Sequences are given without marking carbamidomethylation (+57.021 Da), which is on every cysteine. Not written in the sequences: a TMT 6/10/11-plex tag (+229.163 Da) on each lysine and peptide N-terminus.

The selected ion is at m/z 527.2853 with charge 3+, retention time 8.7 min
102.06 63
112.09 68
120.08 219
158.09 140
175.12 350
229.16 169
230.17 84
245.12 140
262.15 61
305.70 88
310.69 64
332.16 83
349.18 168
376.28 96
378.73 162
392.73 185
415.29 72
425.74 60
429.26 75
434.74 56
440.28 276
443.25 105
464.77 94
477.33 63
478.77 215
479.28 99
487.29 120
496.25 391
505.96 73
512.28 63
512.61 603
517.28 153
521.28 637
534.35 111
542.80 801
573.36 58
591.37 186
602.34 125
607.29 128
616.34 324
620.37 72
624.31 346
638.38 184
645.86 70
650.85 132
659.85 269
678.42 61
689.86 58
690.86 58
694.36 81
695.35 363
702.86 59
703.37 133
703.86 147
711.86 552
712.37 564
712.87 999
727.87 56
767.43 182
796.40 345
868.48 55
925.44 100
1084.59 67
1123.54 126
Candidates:
1) ARPTETAQFSSR, probability 99%
Calculated mass: 1578.8317 Da
Explained intensity: 59%
Backbone bonds with an ion: 9 of 11
Taxon: Chlamydomonas reinhardtii
Observed mass: 1578.834 Da
Residues the ladder does not order: A1-R2, P3-T4
Fragment annotation: 542.80 (b(8)++), 521.28 (prec-H2O+++), 496.25 (y(4)+), 695.35 (y(6)+), 175.12 (y(1)+), 624.31 (y(5)+), 796.40 (y(7)+), 616.34 (b(9)++), 440.28 (b(2)-NH3+), 659.85 (b(10)++), 120.08 (immonium F), 478.77 (b(7)++), 392.73 (b(5)++), 638.38 (b(4)-NH3+), 767.43 (b(5)-NH3+), 229.16 (b(2)++), 349.18 (y(3)+), 703.86 (b(11)++ isotope), 245.12 (y(2)-NH3+), 158.09 (y(1)-NH3+), 703.37 (b(11)++), 650.85 (b(10)-H2O++), 607.29 (y(5)-NH3+), 1123.54 (y(10)+), 443.25 (b(6)++), 925.44 (y(8)+), 230.17 (intact tag), 332.16 (y(3)-NH3+), 694.36 (b(11)-H2O++), 112.09 (immonium R-NH3), 1084.59 (b(8)+), 102.06 (immonium E), 262.15 (y(2)+), 434.74 (b(6)-NH3++), 868.48 (b(6)-NH3+)

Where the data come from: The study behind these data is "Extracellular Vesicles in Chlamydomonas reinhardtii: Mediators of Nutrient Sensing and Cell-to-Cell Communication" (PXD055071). The sample material stems from Chlamydomonas reinhardtii. Recorded for this sample: material: extracellular vesicles from culture medium. Proteolysis: trypsin. Instrument: Orbitrap Fusion; fragmentation: HCD.